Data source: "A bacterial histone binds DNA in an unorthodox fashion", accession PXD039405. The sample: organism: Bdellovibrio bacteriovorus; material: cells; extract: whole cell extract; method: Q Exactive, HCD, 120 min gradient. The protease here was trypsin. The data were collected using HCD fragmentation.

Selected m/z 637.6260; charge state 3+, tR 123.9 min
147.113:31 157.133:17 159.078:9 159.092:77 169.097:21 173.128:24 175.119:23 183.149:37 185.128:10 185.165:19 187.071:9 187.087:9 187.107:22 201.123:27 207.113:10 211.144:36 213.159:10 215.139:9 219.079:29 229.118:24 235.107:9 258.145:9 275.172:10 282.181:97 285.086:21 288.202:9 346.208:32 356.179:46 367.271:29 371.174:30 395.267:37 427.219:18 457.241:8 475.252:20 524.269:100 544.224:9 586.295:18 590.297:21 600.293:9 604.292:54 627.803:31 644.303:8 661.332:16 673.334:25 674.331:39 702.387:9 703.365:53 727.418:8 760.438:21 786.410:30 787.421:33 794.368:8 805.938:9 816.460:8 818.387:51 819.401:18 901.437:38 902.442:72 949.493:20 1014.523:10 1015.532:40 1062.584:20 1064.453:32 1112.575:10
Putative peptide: FSINQAWDMDVEEAQK
P(correct): 99%
Formula: C83H123N21O29S; Explained intensity: 27%; Bonds covered: 11 of 15; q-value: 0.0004; Protein match: Enoyl-CoA hydratase (B9G79_09810, A0A1Z3N8T1); Location: 217-232; Measured neutral mass: 1909.856 Da; Residues whose order the peaks leave open: F1-S2, I3-Q5, D8-M9
Ions assigned: y1 (147.11), immonium W (159.09), a2 (207.11), b2 (235.11), y2-NH3 (258.15), y2 (275.17), y3 (346.21), y4-H2O (457.24), y4 (475.25), b5 (590.30), y5 (604.29), b6-NH3 (644.30), b6 (661.33), y6 (703.37), y7 (818.39), y9 (1064.45)